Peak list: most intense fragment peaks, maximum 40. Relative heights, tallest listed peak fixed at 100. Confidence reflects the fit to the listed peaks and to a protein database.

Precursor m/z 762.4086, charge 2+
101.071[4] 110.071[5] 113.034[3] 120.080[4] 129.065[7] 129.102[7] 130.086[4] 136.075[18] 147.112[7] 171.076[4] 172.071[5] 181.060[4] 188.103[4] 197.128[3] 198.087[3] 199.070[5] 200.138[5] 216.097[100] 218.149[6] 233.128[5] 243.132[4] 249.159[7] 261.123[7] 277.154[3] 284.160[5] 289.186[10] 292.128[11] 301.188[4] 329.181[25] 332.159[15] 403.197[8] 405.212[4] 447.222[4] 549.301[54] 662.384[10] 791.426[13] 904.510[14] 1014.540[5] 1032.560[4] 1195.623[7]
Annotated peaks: Imm-Q = 101.071, y1-H2O = 129.102, y1-NH3 = 130.086, Imm-Y = 136.075, y1 = 147.112, a2 = 188.103, b2-H2O = 198.087, b2-NH3 = 199.070, y2-H2O = 200.138, b2 = 216.097, y2 = 218.149, int. PY-CO = 233.128, int. IE = 243.132, int. IY-CO = 249.159, int. PY = 261.123, int. IY = 277.154, y3 = 289.186, int. YQ = 292.128, a3 = 301.188, b3 = 329.181, int. PYA = 332.159, int. PYAA = 403.197, int. IYQ = 405.212, y5 = 549.301, y6 = 662.384, y7 = 791.426, y8 = 904.510, y9 = 1032.560, y10 = 1195.623
Proposed sequence: TNIYQIEIPYAAK (confidence 99%)
PTMs: none
Elemental formula: C71H110N16O21
Monoisotopic mass: 1522.8031 Da
Mass error: -0.3 ppm
Share of listed intensity explained: 88%
Bonds covered: 10 of 12
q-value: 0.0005
Precursor neutral mass: 1522.803 Da
Stretches of unproven order: T1-N2, P9-Y10

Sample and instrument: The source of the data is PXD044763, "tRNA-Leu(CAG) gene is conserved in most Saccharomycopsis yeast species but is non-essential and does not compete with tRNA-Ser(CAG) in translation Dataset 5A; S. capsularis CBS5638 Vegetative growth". Sample: Saccharomycopsis capsularis. Sample conditions: strain: CBS5638; material: cells; time: 3 days (vegetative growth); medium: YPD agar. The proteins had been digested by trypsin. Spectra from Q Exactive. Multiply charged fragments may be listed at their singly charged m/z, since the data were charge-deconvoluted.